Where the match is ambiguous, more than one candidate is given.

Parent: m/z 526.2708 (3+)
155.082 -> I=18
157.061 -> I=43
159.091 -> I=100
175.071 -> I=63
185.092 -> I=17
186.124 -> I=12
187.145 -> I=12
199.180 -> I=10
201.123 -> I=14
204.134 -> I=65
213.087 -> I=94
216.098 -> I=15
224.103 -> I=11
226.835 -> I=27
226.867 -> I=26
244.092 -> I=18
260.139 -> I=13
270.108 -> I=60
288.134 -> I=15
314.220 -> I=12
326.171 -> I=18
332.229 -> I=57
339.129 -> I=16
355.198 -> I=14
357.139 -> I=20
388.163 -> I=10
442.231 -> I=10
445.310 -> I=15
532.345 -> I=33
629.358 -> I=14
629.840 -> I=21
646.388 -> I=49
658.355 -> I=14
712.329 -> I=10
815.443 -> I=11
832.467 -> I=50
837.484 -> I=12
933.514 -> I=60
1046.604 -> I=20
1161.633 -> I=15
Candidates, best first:
1. SSSGPDLTWNSLKGK [0.99]
Modified residues: none | Molecular formula: C68H109N19O24 | Precursor mass error: +0.8 ppm | Intensity explained: 85% | Bond coverage: 12 of 14 | Protein: Transferrin (Q9TQW8) | Residues: 9-23 | Species: Equus caballus
Peak assignments:
155.082 internal GP
157.061 b2-H2O
159.091 imm(W)
175.071 b2
185.092 internal PD-CO
186.124 y2-H2O
201.123 internal SL
204.134 y2
213.087 internal PD
244.092 b3-H2O
260.139 internal TW-CO
270.108 internal GPD
288.134 internal TW
314.220 y3-H2O
326.171 internal PDL
332.229 y3
357.139 internal SGPD
388.163 internal WNS
445.310 y4
532.345 y5
629.358 y6-NH3
629.840 y11++
646.388 y6
658.355 y12++
815.443 y7-NH3
832.467 y7
933.514 y8
1046.604 y9
1161.633 y10

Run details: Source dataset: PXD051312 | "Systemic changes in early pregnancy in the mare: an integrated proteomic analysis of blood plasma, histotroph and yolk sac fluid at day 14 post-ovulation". The sample is from Equus caballus. Recorded for this sample: health: non-pregnant; time: day 14 post-ovulation. The digestion used trypsin. Fragmented using HCD.